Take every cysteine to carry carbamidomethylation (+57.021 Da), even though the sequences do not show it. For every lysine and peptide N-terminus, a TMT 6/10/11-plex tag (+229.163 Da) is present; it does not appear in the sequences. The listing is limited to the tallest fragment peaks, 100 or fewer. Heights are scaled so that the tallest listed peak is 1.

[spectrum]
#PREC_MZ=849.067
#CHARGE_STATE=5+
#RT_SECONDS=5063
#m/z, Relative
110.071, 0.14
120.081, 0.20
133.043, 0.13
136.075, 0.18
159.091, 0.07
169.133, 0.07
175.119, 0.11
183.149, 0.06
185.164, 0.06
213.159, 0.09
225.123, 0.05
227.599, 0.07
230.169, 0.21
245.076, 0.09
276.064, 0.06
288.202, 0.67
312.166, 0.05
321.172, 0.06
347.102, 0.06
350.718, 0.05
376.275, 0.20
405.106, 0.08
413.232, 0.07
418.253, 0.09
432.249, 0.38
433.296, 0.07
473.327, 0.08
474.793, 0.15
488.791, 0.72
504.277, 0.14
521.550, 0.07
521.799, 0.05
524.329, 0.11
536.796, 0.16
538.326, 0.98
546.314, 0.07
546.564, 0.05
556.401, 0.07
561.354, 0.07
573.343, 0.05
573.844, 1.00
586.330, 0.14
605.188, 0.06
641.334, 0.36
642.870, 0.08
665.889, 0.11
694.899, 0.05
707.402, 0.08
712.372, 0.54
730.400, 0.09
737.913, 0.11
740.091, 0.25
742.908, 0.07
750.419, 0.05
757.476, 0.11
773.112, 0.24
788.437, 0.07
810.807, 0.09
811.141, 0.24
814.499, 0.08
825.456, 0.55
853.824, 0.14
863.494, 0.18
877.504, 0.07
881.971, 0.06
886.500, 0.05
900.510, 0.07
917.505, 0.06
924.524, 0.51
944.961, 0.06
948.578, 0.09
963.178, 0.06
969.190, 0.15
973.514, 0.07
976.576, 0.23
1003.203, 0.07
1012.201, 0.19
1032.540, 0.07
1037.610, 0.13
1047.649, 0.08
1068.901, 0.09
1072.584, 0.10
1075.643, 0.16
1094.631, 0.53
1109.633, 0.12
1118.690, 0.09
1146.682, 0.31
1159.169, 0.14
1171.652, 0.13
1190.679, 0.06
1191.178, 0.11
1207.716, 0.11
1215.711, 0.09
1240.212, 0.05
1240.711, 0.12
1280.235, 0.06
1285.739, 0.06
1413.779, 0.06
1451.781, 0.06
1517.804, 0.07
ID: RSGVAYIVAPSGSTADKVVIEACDELGIVLAHTDLR 0.99
Modifications: only the fixed ones; Calculated monoisotopic mass: 4240.2931 Da; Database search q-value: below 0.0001; Protein: Bifunctional purine biosynthesis protein ATIC (Atic, Q9CWJ9); Location: 553-588; Protein's organism: Mus musculus; Order not fixed by the main ion series: R1-A5, P10-S11, G12-S13, A15-V18, T33-D34
Fragment assignments: 175.119 y1; 288.202 y2; 504.277 y4; 641.334 y5; 321.172 y5++; 712.372 y6; 825.456 y7; 413.232 y7++; 924.524 y8; 1037.610 y9; 1094.631 y10; 1207.716 y11; 1451.781 y13; 1032.540 y27+++; 350.718 b5++; 863.494 b6; 432.249 b6++; 976.576 b7; 488.791 b7++; 1075.643 b8; 538.326 b8++; 1146.682 b9; 573.844 b9++; 665.889 b11++; 737.913 b13++; 788.437 b14++; 1109.633 b18++; 740.091 b18+++; 1159.169 b19++; 773.112 b19+++; 1215.711 b20++; 810.807 b20+++; 1280.235 b21++; 853.824 b21+++; 877.504 b22+++; 969.190 b24+++; 1517.804 b25++; 1012.201 b25+++; 1068.901 b27+++; 312.166 y5-H2O++; 1190.679 y11-NH3; 948.578 a7; 1047.649 a8; 1118.690 a9; 185.164 internal IV-CO; 213.159 internal IV; 245.076 internal DE; 276.064 internal CD; 347.102 internal ACD; 405.106 internal CDE; 556.401 internal KVV; 110.071 H immonium; 133.043 C(cam) immonium; 136.075 Y immonium; 230.169 intact tag; 811.141 b20+++ isotope

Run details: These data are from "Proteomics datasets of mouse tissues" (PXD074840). The sample was prepared from Mus musculus. The sample: strain: C57BL/6N; sex: male and female mixed in TMT set. The peptides come from proteins digested with trypsin. For these measurements the instrument was Orbitrap Exploris 240 and fragmentation was done by HCD.